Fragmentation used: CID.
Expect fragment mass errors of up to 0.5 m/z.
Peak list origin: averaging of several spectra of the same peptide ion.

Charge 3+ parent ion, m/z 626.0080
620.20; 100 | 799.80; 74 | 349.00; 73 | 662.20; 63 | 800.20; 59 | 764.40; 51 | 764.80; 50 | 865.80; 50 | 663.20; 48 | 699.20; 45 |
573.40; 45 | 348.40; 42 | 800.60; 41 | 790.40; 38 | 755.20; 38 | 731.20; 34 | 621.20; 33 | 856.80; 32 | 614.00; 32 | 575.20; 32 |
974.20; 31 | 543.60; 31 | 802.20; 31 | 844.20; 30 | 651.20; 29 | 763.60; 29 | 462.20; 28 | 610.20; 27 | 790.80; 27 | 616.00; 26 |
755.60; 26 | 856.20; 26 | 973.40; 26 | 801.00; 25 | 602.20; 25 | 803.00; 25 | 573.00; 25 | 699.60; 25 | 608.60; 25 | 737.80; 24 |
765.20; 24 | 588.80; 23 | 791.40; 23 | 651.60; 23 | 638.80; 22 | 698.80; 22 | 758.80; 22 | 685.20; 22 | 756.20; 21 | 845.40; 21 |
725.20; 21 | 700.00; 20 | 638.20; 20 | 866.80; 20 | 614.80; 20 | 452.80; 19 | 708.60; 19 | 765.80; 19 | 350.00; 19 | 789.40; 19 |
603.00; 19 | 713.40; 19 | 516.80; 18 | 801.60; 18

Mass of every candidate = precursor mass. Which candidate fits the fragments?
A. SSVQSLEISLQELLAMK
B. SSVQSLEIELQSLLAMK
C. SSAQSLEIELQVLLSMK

SSVQSLEIELQSLLAMK, candidate B. b and y ions matched to peaks: 11 for A, 14 for B and 2 for C.

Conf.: 99%
Fragment annotation: y(3) (349.00), y(4) (462.20), y(5) (575.20), y(6) (662.20), y(7) (790.40), y(9)^2+ (516.80), y(10)^2+ (573.40), y(11)^2+ (638.20), y(13)^2+ (737.80), y(14)^2+ (802.20), b(6) (602.20), b(7) (731.20), b(8) (844.20), b(9) (973.40), b(10)^2+ (543.60), b(12)^2+ (651.20), b(14)^2+ (764.40), b(15)^2+ (799.80), b(16)^2+ (865.80), b(15)-18^2+ (790.80), parent-18^3+ (620.20)